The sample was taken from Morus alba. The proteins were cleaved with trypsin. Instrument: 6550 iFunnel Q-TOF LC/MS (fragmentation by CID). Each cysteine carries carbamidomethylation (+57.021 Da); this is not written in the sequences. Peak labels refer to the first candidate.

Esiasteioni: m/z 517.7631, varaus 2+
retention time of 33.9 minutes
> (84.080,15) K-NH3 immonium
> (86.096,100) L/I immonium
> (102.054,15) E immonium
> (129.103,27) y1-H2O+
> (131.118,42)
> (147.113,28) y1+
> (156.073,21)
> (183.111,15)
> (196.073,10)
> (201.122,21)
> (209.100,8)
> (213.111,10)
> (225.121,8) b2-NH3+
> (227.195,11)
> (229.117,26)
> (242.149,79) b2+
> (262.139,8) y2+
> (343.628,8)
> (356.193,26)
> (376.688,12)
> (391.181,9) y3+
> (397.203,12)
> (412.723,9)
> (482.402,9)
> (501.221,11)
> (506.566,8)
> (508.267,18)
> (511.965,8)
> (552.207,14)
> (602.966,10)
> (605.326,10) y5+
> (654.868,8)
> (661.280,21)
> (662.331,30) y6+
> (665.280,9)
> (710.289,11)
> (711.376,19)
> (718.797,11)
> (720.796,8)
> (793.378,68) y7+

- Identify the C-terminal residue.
  Lysine, i.e. K.

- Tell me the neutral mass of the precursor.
  1033.512 Da = 2 × (m/z − 1.00728).

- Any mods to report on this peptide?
  Nope.

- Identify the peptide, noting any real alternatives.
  {"LQMGLTEDK": "firm"}

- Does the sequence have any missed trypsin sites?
  No, none.

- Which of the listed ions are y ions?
  y1, y2, y3, y5, y6 and y7.

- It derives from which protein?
  Branched-chain-amino-acid aminotransferase (L484_007773, W9RKD9, Morus notabilis), residues 399 to 407.